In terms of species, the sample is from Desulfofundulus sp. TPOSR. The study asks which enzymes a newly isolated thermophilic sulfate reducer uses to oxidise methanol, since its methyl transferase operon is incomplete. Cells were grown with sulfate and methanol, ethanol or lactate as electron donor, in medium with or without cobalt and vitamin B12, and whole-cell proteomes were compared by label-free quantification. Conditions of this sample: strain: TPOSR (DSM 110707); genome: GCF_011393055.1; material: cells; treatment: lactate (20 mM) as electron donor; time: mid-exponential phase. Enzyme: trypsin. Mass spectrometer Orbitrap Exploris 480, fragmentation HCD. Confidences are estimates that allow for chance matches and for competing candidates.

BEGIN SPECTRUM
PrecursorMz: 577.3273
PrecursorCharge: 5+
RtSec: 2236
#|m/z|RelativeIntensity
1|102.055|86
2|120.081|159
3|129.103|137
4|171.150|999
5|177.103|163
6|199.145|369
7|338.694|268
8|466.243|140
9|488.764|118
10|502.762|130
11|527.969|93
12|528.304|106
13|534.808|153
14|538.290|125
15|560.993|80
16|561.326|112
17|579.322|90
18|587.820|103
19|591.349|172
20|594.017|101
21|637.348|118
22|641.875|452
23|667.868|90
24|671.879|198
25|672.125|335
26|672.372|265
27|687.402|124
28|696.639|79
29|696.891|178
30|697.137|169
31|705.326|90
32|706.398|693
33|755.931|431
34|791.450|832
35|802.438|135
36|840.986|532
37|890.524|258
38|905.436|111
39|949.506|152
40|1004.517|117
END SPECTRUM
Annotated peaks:
102.055,immonium E
171.150,a2
199.145,b2
338.694,y5²⁺
466.243,y3
502.762,b9²⁺
527.969,y13³⁺
528.304,y13³⁺ isotope
534.808,y8²⁺
560.993,y14³⁺
561.326,y14³⁺ isotope
579.322,y4
591.349,y9²⁺
594.017,y15³⁺
641.875,y10²⁺
706.398,y11²⁺
755.931,y12²⁺
791.450,y13²⁺
840.986,y14²⁺
890.524,y15²⁺
1004.517,b9
Likeliest peptide: VVSDKMDKTVVVAVETLVRHPLYQR (0.99)
Molecular formula: C128H216N36O37S
Precursor mass error: +5.3 ppm
Intensity explained: 69%
Backbone bonds with an ion: 13 of 24
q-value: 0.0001
Source protein: Small ribosomal subunit protein uS17 (rpsQ, A0A1M6G8N6)
Protein positions: 14-38
Neutral mass: 2881.600 Da
Residues whose order the peaks leave open: S3-T9, V18-H20, Y23-R25